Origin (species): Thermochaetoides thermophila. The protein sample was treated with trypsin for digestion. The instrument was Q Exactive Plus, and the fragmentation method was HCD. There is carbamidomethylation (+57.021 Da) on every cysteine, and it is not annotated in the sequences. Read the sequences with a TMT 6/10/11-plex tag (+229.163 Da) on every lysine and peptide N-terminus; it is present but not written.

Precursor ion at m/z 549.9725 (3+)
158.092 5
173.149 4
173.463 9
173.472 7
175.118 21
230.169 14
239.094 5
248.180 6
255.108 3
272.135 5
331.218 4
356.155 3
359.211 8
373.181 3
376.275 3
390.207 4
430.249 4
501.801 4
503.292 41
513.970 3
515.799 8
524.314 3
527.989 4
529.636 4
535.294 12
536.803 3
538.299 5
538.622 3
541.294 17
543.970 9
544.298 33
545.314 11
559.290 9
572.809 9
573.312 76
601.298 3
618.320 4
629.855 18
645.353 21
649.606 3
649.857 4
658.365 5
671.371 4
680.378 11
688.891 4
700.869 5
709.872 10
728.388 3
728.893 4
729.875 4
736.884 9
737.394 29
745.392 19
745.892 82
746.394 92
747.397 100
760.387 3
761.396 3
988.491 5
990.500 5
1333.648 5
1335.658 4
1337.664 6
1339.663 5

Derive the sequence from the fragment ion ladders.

Neutral mass 1646.896 Da (precursor m/z 549.9725, 3+).

y series (read from the C-terminus; start 19.018, water plus a proton):
y1 175.118: +156.100 = R
y3 390.207: +215.089 = possibly N + T, or Q + S (order not shown)
y4 503.292: +113.085 = L/I
y5 618.320: +115.028 = D
From the final y ion to the whole peptide (MH+): 1029.58 = an unread stretch

From the N-terminus, the b series, with one proton (1.007) as its origin:
b1 359.211: +358.204 = E with the terminal +229.16
b2 430.249: +71.038 = A
b3 559.290: +129.041 = E

Given the precursor mass, the b ion at 559.290 and the y ion at 618.320 break bonds that are 471.30 apart: possibly K(+229.16) + N (order not shown)

Reading, N- to C-terminus: EAE[gap 471.30]DL[gap 215.089]R (unresolved stretches are given as masses). Any L could be I.

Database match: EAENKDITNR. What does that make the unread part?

471.30: NK[+229.1629], 471.301 by calculation
215.089: TN, 215.091 by calculation
Whole peptide: calculated 1646.899 Da, measured 1646.896.

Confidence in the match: very strong, 99%
Fragment ions:
mz,ion
175.118,y1 +R
390.207,y3 +TN
503.292,y4 +I
618.320,y5 +D
545.314,y7²⁺ +NK
645.353,y9²⁺ +AE
359.211,b1 +E
430.249,b2 +A
559.290,b3 +E
515.799,b5²⁺ +NK
573.312,b6²⁺ +D
629.855,b7²⁺ +I
680.378,b8²⁺ +T
737.394,b9²⁺ +N
158.092,y1-NH3
272.135,y2-NH3
373.181,y3-NH3
601.298,y5-NH3
536.803,y7-NH3²⁺
671.371,b8-H2O²⁺
728.388,b9-H2O²⁺
331.218,a1
543.970,p-H2O³⁺
544.298,p-NH3³⁺
230.169,whole tag
728.893,b9-H2O²⁺+i